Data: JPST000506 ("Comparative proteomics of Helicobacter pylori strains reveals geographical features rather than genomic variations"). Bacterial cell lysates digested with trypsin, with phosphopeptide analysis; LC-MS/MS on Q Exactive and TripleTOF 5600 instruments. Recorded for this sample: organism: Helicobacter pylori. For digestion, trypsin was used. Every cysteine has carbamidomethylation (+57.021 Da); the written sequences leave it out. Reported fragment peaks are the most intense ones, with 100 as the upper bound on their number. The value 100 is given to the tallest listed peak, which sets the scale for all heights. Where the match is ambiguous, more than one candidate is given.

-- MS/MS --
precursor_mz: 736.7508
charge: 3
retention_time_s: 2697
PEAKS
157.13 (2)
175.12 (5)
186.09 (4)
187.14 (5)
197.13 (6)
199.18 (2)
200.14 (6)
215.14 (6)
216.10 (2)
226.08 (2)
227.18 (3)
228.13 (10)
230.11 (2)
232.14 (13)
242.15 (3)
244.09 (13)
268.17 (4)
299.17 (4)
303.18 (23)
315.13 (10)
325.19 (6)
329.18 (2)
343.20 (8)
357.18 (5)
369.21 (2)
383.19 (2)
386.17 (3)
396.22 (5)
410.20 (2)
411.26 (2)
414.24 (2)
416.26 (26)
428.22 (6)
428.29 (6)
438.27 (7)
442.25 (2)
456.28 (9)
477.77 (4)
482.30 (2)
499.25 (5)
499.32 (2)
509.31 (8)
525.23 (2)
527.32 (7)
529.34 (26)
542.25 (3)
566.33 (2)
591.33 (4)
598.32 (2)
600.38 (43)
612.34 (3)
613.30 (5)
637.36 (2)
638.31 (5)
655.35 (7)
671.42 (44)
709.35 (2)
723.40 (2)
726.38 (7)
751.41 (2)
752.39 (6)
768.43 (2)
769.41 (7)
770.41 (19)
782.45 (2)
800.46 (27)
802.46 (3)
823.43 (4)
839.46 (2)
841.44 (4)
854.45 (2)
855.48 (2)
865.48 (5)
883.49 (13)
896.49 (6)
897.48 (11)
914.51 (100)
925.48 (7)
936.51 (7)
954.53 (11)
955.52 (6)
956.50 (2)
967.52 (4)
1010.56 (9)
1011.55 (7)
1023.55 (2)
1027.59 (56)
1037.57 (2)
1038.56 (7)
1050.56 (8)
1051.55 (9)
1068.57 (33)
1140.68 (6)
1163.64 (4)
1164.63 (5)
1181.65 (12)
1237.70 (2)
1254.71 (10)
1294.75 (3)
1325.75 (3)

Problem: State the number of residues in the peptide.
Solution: 23 amino acid residues.

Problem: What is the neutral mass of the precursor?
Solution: 2207.231 Da. Working: subtract the proton mass 1.00728 from the m/z, then multiply by 3.

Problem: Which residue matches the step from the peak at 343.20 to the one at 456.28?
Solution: That is a gap of 113.08, so it matches leucine or isoleucine (L/I) (residue mass 113.08).

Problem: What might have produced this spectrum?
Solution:
1) LTAGLAGADLANIINEAALLAGR: very strong

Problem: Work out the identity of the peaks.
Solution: y1 at 175.12 | y2 at 232.14 | y3 at 303.18 | y4 at 416.26 | y5 at 529.34 | y6 at 600.38 | y7 at 671.42 | y8 at 800.46 | y9 at 914.51 | y10 at 1027.59 | y11 at 1140.68 | y12 at 1254.71 | y13 at 1325.75 | b2 at 215.14 | b4 at 343.20 | b5 at 456.28 | b6 at 527.32 | b9 at 770.41 | b10 at 883.49 | b11 at 954.53 | b12 at 1068.57 | b13 at 1181.65 | y8-H2O at 782.45 | y9-H2O at 896.49 | y9-NH3 at 897.48 | y10-NH3 at 1010.56 | y15-H2O++ at 768.43 | b2-H2O at 197.13 | b3-H2O at 268.17 | b4-H2O at 325.19 | b5-H2O at 438.27 | b6-H2O at 509.31 | b7-H2O at 566.33 | b8-H2O at 637.36 | b9-H2O at 752.39 | b10-H2O at 865.48 | b11-H2O at 936.51 | b12-H2O at 1050.56 | b12-NH3 at 1051.55 | b13-H2O at 1163.64 | b13-NH3 at 1164.63 | a2 at 187.14 | a5 at 428.29 | a6 at 499.32 | AN internal at 186.09 | II-CO internal at 199.18 | NI-CO internal at 200.14 | NE-CO internal at 216.10 | NE-H2O internal at 226.08 | II internal at 227.18 | NI internal at 228.13 | TAG internal at 230.11 | AGL internal at 242.15 | NE internal at 244.09 | LAN internal at 299.17 | NEA internal at 315.13 | INE internal at 357.18 | NEAA internal at 386.17 | INEA internal at 428.22